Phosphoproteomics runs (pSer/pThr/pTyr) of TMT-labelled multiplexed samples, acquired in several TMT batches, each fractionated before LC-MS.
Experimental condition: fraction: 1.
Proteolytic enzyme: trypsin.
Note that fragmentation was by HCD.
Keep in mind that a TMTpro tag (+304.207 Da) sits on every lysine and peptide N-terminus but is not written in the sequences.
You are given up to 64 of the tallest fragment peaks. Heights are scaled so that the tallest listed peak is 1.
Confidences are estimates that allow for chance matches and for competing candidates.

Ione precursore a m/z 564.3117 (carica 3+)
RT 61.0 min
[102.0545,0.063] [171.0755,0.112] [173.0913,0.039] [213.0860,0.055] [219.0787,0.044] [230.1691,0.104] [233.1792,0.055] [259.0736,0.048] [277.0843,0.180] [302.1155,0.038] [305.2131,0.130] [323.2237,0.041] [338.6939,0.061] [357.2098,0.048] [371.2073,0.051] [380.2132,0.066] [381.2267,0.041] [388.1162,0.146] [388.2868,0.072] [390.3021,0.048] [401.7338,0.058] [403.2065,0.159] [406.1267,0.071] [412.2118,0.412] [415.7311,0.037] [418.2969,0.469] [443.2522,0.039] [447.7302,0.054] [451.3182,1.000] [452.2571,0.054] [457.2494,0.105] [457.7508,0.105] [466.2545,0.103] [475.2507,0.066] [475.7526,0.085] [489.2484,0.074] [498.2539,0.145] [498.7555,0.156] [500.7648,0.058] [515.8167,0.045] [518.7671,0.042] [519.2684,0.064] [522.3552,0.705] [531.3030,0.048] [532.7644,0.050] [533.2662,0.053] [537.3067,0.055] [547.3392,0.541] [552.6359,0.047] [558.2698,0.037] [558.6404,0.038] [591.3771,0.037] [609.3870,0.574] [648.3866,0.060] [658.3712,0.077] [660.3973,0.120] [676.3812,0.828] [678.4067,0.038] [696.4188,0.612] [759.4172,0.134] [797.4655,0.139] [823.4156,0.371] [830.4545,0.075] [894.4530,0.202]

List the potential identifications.
LEEM[+15.9949]ATSSAK, almost certain, 99%

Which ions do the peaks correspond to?
451.3182 = y1 | 522.3552 = y2 | 609.3870 = y3 | 696.4188 = y4 | 797.4655 = y5 | 418.2969 = b1 | 547.3392 = b2 | 676.3812 = b3 | 823.4156 = b4 | 894.4530 = b5 | 591.3771 = y3-H2O | 678.4067 = y4-H2O | 658.3712 = b3-H2O | 759.4172 = b4-CH4SO | 830.4545 = b5-CH4SO | 390.3021 = a1 | 648.3866 = a3 | 173.0913 = internal AT | 219.0787 = internal M[+15.9949]A | 259.0736 = internal EM[+15.9949]-H2O | 277.0843 = internal EM[+15.9949] | 388.1162 = internal EEM[+15.9949]-H2O | 406.1267 = internal EEM[+15.9949] | 102.0545 = imm. E | 305.2131 = tag ion

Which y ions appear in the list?
y1, y2, y3, y4 and y5.

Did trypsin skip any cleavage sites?
No, none.

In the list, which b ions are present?
b1, b2, b3, b4 and b5.

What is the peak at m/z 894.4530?
m/z 894.4530 represents b5, namely the first 5 residues (LEEMA), charge 1+.